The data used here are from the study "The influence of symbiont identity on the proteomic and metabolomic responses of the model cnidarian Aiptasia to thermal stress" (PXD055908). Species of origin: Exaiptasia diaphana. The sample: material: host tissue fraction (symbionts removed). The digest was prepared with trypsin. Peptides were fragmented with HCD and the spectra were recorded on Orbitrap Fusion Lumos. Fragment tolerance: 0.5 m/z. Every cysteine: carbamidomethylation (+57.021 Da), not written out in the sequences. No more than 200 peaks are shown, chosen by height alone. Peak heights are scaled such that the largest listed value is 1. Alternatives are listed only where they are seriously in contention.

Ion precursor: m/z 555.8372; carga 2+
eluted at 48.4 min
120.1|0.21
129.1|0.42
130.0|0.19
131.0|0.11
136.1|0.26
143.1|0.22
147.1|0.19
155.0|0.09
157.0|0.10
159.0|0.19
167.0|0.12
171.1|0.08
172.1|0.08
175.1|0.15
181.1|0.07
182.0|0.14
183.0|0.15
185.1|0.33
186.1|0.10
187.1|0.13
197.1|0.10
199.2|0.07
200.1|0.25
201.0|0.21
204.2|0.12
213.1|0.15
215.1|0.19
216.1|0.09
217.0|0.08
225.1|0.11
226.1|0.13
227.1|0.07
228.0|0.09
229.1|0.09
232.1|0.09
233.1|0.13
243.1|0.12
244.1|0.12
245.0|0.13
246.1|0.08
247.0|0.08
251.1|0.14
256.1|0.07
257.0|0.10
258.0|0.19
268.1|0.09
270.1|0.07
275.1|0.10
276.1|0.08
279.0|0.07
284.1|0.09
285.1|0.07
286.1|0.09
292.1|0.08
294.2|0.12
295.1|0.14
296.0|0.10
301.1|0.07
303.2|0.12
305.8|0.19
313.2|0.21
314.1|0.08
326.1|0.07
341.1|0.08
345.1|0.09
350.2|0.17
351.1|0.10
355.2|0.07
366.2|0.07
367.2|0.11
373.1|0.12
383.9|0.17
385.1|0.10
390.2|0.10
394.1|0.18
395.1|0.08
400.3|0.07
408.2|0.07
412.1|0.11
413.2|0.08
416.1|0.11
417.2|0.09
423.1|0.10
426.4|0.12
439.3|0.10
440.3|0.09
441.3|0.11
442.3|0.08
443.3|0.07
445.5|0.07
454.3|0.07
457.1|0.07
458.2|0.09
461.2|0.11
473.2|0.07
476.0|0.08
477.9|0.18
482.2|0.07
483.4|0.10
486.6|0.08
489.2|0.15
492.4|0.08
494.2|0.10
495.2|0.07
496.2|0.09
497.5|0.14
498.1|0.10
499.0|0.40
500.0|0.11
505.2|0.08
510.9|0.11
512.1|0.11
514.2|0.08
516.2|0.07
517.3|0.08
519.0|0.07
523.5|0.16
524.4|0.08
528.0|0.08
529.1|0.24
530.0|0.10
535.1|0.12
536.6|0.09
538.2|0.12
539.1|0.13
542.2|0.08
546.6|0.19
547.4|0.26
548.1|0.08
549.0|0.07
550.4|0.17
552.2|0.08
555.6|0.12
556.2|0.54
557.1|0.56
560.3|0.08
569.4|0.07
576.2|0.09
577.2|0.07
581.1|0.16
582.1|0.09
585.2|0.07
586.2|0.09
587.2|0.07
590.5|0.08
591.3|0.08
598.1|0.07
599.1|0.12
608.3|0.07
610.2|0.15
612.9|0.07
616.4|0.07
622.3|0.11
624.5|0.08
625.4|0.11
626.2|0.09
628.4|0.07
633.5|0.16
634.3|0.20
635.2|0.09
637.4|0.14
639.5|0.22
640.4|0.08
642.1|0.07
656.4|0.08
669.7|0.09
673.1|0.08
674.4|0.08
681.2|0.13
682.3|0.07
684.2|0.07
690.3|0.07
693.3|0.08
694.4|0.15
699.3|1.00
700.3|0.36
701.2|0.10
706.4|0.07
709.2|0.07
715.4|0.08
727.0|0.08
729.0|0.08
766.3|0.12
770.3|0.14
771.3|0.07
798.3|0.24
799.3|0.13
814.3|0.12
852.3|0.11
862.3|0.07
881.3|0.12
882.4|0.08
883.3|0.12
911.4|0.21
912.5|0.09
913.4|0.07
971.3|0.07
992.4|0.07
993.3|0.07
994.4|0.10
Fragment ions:
ion	m/z
y1 +R	175.1
y2 +Q	303.2
y3 +S	390.2
y4 +V	489.2
y6 +PL	699.3
y7 +V	798.3
y8 +I	911.4
b2 +QA	200.1
b3 +I	313.2
b4 +V	412.1
b6 +PL	622.3
y5-NH3	585.2
b2-H2O	182.0
b2-NH3	183.0
b3-H2O	295.1
y6 13C	700.3
y7 13C	799.3
y8 13C	912.5
Rank 1: QAIVPLVSQR
P(correct): 99%
Formula: C49H87N15O14
Theoretical neutral mass: 1109.6557 Da
Precursor mass error: +3.7 ppm
Matched intensity: 15%
Backbone bonds with an ion: 7 of 9
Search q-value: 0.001
Precursor neutral mass: 1109.660 Da